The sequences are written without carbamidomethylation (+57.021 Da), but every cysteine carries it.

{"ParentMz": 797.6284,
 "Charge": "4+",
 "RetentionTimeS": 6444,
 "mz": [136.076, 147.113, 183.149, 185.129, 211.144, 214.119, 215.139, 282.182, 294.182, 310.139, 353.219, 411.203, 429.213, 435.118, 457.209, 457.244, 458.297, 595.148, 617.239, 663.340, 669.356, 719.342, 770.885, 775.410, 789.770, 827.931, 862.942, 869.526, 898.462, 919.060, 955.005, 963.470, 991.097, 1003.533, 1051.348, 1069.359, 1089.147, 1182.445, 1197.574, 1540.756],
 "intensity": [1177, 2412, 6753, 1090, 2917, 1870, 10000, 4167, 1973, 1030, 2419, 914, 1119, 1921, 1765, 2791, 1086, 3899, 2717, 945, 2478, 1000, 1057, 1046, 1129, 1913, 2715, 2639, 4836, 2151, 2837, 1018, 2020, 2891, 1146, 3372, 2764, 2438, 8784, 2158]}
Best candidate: EPTFCM[+15.9949]GDDIPLAALSQKPHMLFDYFK (99%)
Modifications: oxidation on M6
Formula: C145H215N33O42S3
Calculated monoisotopic mass: 3186.4865 Da
Precursor error: -0.6 ppm
Bond coverage: 13 of 26
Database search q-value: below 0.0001
Protein match: glutamate synthase (ferredoxin) (KK1_032080, A0A151RUY7)
Residues: 574-600
Organism: Cajanus cajan
Observed mass: 3186.484 Da
Explained peaks:
y9	1197.574
IP-CO internal	183.149
y15++	898.462
PLA internal	282.182
b9	1069.359
IP internal	211.144
y17++	1003.533
y16++	955.005
y3	457.244
b5-H2O	617.239
y14++	862.942
y17+++	669.356
b10	1182.445
PLAA internal	353.219
y1	147.113
y12	1540.756
y2	294.182
M[+15.9949]GDD internal	435.118
b4-H2O	457.209
imm. Y	136.076
b9-H2O	1051.348
LA internal	185.129
y12++	770.885
b3-H2O	310.139
y7	963.470
y5	719.342
y10++	663.340

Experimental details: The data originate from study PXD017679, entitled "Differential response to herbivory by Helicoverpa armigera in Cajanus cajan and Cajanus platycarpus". organism=Cajanus cajan. Conditions of this sample: material: leaf. The digest was prepared with trypsin. Tandem mass spectra were obtained on Q Exactive HF.